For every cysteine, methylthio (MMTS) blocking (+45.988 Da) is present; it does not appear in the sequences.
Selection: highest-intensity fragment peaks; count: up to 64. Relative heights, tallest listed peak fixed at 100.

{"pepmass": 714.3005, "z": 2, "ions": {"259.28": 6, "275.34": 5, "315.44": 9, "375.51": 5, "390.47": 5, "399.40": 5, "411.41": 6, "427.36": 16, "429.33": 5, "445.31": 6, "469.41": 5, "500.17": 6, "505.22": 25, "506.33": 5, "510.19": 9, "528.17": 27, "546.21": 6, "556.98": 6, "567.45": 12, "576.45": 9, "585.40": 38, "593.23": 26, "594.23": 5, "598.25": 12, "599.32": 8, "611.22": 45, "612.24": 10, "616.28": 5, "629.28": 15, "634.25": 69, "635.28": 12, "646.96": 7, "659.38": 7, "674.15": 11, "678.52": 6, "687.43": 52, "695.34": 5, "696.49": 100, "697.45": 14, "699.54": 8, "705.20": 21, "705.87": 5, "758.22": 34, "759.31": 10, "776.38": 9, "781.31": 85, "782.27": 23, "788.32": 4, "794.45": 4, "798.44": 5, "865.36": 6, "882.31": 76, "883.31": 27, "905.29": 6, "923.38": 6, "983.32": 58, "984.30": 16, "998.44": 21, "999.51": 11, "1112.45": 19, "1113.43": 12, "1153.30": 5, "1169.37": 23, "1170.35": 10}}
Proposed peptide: EEWTTFEDDQK, probability 99%
Elemental formula: C62H86N14O25 | Intensity explained: 51% | Backbone bonds with an ion: 7 of 10 | Protein match: Cytochrome b-c1 complex subunit 7 (BEMITA_LOCUS4059, A0A9P0EYU3) | Protein positions: 81-91 | Neutral mass: 1426.586 Da | Stretches of unproven order: Q10-K11
Annotation:
ion	m/z
y6+	781.31
y7+	882.31
y5+	634.25
y8+	983.32
y9++	585.40
b4-H2O+	528.17
y7+ M+1	883.31
y4+	505.22
y9+	1169.37
y6+ M+1	782.27
parent-H2O++	705.20
y8+ M+1	984.30
b5-H2O+	629.28
y5+ M+1	635.28
y9+ M+1	1170.35
y9-H2O++	576.45
b7-H2O+	905.29
y7-NH3+	865.36
b4+	546.21
b7+	923.38
y5-H2O+	616.28
y4+ M+1	506.33
b9+	1153.30

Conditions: The sample is from Bemisia tabaci. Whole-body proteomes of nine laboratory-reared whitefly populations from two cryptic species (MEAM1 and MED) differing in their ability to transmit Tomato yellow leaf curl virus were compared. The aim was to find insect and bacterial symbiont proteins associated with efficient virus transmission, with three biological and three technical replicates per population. Proteolysis was carried out with trypsin. The peptides were measured on LTQ Orbitrap Velos. Fragments were measured at unit resolution, so match them within 0.5 m/z.